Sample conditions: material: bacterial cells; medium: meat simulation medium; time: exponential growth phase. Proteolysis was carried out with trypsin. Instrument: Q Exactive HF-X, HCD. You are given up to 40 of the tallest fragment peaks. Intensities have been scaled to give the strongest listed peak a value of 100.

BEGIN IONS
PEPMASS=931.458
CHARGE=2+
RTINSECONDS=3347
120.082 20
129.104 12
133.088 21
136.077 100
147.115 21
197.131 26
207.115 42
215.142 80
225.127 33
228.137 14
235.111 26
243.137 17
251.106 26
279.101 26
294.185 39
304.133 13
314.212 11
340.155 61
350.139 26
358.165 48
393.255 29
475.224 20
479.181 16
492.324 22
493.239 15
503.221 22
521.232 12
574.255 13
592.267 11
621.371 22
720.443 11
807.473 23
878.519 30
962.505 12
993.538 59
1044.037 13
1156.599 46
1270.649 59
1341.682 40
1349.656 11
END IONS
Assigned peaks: 120.082 -> F immonium, 129.104 -> y1-H2O, 136.077 -> Y immonium, 147.115 -> y1, 207.115 -> int YA-CO, 215.142 -> a2, 225.127 -> b2-H2O, 235.111 -> int YA, 243.137 -> b2, 251.106 -> int DY-CO, 279.101 -> int DY, 294.185 -> y2, 340.155 -> b3-H2O, 350.139 -> int DYA, 358.165 -> b3, 393.255 -> y3, 492.324 -> y4, 493.239 -> a4, 503.221 -> b4-H2O, 521.232 -> b4, 574.255 -> b5-H2O, 592.267 -> b5, 621.371 -> y5, 720.443 -> y6, 807.473 -> y7, 993.538 -> y9, 1156.599 -> y10, 1270.649 -> y11, 1341.682 -> y12
Peptide call: EIDYANYDASVEVVFK
Probability correct: 0.99
Mods: none; Share of listed intensity explained: 84%; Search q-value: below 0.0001; Residues the ladder does not order: E1-I2, D8-A9